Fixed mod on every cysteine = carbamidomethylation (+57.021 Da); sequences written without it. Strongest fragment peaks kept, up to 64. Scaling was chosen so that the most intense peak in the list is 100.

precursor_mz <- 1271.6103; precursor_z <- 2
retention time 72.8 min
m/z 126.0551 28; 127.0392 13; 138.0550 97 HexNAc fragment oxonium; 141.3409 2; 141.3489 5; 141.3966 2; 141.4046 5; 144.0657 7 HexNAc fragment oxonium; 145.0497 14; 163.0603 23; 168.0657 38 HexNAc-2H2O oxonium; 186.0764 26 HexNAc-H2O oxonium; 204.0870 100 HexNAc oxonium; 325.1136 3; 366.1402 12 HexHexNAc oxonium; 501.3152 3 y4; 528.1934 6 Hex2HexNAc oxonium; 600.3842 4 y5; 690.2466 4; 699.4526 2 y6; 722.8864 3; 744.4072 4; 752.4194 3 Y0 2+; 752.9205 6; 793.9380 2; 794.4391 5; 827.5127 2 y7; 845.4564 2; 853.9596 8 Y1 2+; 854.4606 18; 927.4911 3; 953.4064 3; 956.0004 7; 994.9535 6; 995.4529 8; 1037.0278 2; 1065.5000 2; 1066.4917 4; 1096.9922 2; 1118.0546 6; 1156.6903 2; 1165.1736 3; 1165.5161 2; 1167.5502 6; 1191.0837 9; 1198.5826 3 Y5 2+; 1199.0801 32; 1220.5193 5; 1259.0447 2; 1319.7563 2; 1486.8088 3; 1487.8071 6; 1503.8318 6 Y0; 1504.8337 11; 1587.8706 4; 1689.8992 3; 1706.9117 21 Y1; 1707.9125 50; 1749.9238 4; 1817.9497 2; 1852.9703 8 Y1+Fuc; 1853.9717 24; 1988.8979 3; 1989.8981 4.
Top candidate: AN(+1038.38)YTNLQVVTRPK
Chance of being right: 90%
Mods: an N-glycan of composition HexNAc2Hex3Fuc1 on N2
Chemical formula: C106H176N22O49
Calculated mass: 2541.1957 Da
Explained intensity: 49%
Neutral mass: 2541.206 Da
Stretches of unproven order: A1-L6, T10-K13

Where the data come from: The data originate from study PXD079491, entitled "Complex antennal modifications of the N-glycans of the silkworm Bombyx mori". Organism of origin: Bombyx mori. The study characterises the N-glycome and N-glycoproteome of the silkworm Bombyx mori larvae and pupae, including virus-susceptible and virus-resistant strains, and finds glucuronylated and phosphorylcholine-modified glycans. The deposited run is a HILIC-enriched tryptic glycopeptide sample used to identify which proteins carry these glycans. The peptides come from proteins digested with trypsin. Data were collected with HCD fragmentation on Q Exactive HF.